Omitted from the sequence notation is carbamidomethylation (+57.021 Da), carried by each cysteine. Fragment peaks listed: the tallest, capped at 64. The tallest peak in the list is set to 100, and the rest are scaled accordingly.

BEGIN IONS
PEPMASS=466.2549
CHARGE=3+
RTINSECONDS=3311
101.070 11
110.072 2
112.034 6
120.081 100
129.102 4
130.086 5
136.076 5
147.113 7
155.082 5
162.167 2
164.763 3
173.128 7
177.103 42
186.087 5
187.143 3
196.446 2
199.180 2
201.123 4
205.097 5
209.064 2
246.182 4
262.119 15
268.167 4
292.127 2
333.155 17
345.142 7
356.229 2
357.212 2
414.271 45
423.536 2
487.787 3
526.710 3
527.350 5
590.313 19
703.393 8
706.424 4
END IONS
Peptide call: FNAIFTLSEQVK
Posterior probability: 99%
PTMs: none
Mass error: +2.2 ppm
Explained intensity: 60%
Cleavages seen: 6 of 11
Neutral mass: 1395.743 Da
Ion assignments: 120.081 F immonium | 590.313 y5 | 333.155 b3 | 262.119 b2 | 101.070 Q immonium | 703.393 y6 | 345.142 int(SEQ) | 173.128 int(LS-CO) | 147.113 y1 | 186.087 int(NA) | 130.086 y1-NH3 | 129.102 y1-H2O | 201.123 int(LS) | 246.182 y2 | 357.212 y3-NH3 | 356.229 y3-H2O

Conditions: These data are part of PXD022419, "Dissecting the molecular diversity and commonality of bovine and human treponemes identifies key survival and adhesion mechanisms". Recorded for this sample: organism: Treponema pedis; material: cell pellet. Digestion of the proteins employed trypsin. MS used: Q Exactive.